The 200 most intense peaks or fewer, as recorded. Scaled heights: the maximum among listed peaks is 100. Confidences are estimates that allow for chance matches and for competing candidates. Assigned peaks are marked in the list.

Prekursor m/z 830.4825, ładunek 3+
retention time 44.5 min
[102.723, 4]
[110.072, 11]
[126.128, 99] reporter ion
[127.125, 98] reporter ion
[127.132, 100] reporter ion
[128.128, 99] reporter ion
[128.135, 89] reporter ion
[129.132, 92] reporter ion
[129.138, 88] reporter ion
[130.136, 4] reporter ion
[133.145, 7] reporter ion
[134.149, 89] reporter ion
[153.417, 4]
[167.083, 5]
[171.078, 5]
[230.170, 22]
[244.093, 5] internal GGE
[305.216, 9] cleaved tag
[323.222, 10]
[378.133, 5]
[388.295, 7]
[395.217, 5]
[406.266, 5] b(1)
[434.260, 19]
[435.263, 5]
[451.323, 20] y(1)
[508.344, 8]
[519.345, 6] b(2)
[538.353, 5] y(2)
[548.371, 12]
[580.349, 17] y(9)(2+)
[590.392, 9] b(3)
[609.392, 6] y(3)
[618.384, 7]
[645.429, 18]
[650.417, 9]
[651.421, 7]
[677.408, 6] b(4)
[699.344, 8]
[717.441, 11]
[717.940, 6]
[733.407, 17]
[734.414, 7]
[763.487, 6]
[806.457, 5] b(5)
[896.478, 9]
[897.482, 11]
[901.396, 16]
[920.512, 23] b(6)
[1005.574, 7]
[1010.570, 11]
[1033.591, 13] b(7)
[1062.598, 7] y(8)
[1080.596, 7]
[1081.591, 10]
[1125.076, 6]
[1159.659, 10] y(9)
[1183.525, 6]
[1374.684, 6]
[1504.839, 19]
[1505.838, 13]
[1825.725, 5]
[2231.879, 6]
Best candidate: (tmtpro)-TLASENIPSLPPGGELASK(tmtpro), 0.99
Modified residues: a TMTpro tag on the N-terminus and a TMTpro tag on K19; Formula: C98[13C]14H187N23[15N]4O35; Matched intensity: 72%; Cleavages seen: 12 of 18; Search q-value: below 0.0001; Taxon: Mus musculus; Observed mass: 2488.426 Da

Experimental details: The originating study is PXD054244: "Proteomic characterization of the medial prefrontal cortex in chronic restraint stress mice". Organism of origin: Mus musculus. Conditions of this sample: material: medial prefrontal cortex. The digesting enzyme was trypsin. For these measurements the instrument was Orbitrap Fusion Lumos.